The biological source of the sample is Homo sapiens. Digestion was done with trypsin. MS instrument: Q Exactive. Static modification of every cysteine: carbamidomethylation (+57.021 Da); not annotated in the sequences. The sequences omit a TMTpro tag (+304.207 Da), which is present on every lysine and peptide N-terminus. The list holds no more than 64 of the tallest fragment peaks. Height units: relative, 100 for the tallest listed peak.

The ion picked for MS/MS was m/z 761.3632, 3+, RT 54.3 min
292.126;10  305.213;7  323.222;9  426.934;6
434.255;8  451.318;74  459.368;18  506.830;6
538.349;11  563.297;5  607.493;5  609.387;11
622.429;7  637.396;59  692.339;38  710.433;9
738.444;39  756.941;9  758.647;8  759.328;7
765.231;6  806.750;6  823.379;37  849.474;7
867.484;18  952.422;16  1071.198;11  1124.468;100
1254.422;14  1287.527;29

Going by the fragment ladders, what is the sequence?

The precursor ion at m/z 761.3632 carries charge 3+, so its neutral mass is 2281.068 Da.

Stepping through the y ions from the C-terminus, beginning from water plus a proton (19.018):
y1 451.318: +432.300 = K(+304.21)
y2 637.396: +186.078 = W
y3 738.444: +101.048 = T
y4 867.484: +129.040 = E
MH+ minus the last y ion: 1414.59 = an unread stretch

b-ion ladder, read starting at the N-terminus, from a single proton (1.007):
b1 434.255: +433.248 = E with the terminal +304.21
b2 563.297: +129.042 = E
b3 692.339: +129.042 = E
b4 823.379: +131.040 = M
b5 952.422: +129.043 = E
b7 1124.468: +172.046 = a gap, perhaps D + G
b8 1287.527: +163.059 = Y

From b 1287.527, y 867.484 and the neutral mass: 128.07 = Q

That gives EEEME(172.046 Da)YQETWK; these steps do not settle the rest.

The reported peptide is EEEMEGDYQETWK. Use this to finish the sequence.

172.046 = GD (calculated 172.048)
The peptide's calculated mass is 2281.071 Da.

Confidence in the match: 0.99
Assignments:
451.32 y1
637.40 y2
738.44 y3
867.48 y4
434.26 b1
563.30 b2
692.34 b3
823.38 b4
952.42 b5
1124.47 b7
1287.53 b8
849.47 y4-H2O
292.13 internal-YQ
305.21 cleaved tag